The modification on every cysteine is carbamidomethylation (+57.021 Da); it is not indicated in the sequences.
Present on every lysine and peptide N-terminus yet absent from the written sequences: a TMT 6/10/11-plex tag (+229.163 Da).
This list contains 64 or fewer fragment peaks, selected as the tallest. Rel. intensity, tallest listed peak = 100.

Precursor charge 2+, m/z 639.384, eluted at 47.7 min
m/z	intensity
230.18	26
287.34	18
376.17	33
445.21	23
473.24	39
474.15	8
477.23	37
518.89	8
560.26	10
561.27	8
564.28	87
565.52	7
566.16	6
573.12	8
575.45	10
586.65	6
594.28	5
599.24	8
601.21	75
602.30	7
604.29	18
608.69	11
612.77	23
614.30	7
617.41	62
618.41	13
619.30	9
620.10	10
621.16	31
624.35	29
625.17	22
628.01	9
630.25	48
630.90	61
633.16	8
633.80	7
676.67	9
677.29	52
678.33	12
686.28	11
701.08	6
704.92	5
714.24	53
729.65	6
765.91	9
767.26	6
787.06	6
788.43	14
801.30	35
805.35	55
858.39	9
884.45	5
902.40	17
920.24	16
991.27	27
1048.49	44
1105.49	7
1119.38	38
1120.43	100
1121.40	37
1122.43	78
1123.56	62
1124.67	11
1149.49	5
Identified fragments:
y_1 +K 376.17
y_2 +T 477.23
y_3 +S 564.28
y_4 +L 677.29
y_5 +Q 805.35
b_2 +GW 473.24
b_3 +Q 601.21
b_4 +L 714.24
b_5 +S 801.30
b_6 +T 902.40
y_5-NH3 788.43
b_6-H2O 884.45
a_2 445.21
a_3 573.12
a_4 686.28
prec-H2O^2 630.25
b_2+i 474.15
b_3+i 602.30
y_4+i 678.33
Suggested sequence: GWQLSTK
Reliability: 99%
Runners-up: none
Modifications: only the fixed ones
Elemental formula: C53[13C]8H98N12[15N]2O15
Bonds covered: 5 of 6
Species: Mus musculus
Precursor neutral mass: 1276.753 Da

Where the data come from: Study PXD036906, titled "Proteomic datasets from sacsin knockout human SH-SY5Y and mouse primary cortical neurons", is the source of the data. The material is from Mus musculus. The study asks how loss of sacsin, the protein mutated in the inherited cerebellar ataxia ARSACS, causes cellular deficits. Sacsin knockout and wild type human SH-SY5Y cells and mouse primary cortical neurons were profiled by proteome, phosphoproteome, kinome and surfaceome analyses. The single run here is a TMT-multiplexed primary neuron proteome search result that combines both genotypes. Proteolysis: trypsin. Dissociation method: CID. Expect fragment mass errors of up to 0.5 m/z.